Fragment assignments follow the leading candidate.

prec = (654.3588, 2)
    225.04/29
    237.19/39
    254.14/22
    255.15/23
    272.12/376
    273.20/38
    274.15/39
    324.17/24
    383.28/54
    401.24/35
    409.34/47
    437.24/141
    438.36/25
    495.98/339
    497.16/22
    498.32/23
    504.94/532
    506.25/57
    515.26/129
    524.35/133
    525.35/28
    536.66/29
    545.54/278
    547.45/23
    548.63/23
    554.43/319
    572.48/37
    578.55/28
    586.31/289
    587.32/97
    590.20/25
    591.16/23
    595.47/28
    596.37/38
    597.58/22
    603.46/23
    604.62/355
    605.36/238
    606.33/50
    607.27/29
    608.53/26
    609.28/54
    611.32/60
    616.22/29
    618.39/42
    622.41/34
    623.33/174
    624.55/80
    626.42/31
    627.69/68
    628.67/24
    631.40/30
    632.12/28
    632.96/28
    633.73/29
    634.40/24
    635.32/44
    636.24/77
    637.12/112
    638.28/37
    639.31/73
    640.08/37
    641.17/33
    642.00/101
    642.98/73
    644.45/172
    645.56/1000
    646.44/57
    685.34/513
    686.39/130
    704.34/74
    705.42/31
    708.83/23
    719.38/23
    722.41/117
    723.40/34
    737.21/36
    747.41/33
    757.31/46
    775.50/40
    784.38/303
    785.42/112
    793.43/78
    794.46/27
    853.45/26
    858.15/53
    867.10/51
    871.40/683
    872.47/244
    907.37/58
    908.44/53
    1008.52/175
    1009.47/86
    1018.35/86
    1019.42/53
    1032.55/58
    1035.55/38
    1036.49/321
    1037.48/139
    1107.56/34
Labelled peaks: {"272.12": "y2 +PR", "401.24": "y3 +E", "515.26": "y4 +N", "586.31": "y5 +A", "685.34": "y6 +V", "784.38": "y7 +V", "871.40": "y8 +S", "1008.52": "y9 +H", "504.94": "y9++", "1107.56": "y10 +V", "554.43": "y10++", "437.24": "b4", "524.35": "b5 +S", "623.33": "b6 +V", "722.41": "b7 +V", "793.43": "b8 +A", "1036.49": "b10 +NE", "254.14": "y2-H2O", "255.15": "y2-NH3", "853.45": "y8-H2O", "506.25": "b5-H2O", "605.36": "b6-H2O", "704.34": "b7-H2O", "775.50": "b8-H2O", "409.34": "a4", "645.56": "prec-H2O++", "438.36": "b4 iso1", "525.35": "b5 iso1", "587.32": "y5 iso1", "606.33": "b6-H2O iso1", "686.39": "y6 iso1", "705.42": "b7-H2O iso1", "723.40": "b7 iso1", "785.42": "y7 iso1", "794.46": "b8 iso1", "872.47": "y8 iso1", "1009.47": "y9 iso1", "1037.48": "b10 iso1"}
First choice: SIVHSVVANEPR
Est. probability: 99%
Formula: C56H94N18O18 | Calculated monoisotopic mass: 1306.6993 Da | Precursor error: +2.8 ppm | Matched intensity: 66% | Bonds covered: 9 of 11 | Source protein: Peroxidase (KIW84_021659, A0A9D5B5N2) | Protein positions: 52-63 | Species: Pisum sativum

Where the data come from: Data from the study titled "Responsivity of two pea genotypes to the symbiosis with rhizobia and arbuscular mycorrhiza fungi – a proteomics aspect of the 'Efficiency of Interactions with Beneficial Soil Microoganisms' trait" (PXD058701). Species sampled: Lathyrus oleraceus. The study compares root proteome responses of a highly symbiotically responsive pea genotype (k-8274) and a low-responsive genotype (k-3358) grown in non-sterile soil. Plants were left uninoculated, given mineral nitrogen, inoculated with rhizobia, or co-inoculated with rhizobia and arbuscular mycorrhizal fungi, and roots were harvested after four weeks. This deposit holds only a subset of runs (control and rhizobia plus AMF). The protease used was trypsin. How were the spectra acquired? On LTQ Orbitrap, using CID. Fragment m/z values are accurate only to about 0.5.